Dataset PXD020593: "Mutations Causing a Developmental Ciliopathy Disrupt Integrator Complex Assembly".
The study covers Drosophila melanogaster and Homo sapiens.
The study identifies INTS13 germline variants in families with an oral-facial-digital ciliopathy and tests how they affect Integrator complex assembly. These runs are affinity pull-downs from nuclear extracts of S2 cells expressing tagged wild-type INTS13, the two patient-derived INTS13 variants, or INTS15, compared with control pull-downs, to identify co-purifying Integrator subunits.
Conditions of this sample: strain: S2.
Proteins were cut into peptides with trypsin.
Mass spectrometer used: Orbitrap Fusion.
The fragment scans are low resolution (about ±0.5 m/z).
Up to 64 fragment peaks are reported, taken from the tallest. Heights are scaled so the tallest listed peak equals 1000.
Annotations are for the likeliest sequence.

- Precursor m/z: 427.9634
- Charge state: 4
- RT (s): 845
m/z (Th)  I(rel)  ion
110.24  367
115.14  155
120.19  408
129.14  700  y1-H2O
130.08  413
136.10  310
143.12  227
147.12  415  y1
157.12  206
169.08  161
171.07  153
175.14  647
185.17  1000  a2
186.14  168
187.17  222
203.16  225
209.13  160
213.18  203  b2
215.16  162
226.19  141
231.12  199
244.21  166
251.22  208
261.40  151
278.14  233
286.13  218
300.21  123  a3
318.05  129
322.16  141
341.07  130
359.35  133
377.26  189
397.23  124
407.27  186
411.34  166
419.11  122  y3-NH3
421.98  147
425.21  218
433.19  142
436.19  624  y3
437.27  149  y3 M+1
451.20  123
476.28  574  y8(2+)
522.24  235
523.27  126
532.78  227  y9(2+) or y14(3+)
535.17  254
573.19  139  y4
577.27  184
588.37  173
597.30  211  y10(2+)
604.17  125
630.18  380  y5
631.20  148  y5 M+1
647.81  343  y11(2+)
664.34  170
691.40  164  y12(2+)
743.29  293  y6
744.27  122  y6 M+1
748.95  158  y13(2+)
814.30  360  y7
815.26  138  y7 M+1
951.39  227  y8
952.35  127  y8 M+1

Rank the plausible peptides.
LVDSTEIHAIGHC(cam)EK, probability 0.99

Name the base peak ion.
The identity of the m/z 185.17 peak is a2: the first 2 residues (LV), charge 1+, minus CO.

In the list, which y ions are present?
y1, y3, y4, y5, y6, y7, y8, y10, y11, y12 and y13.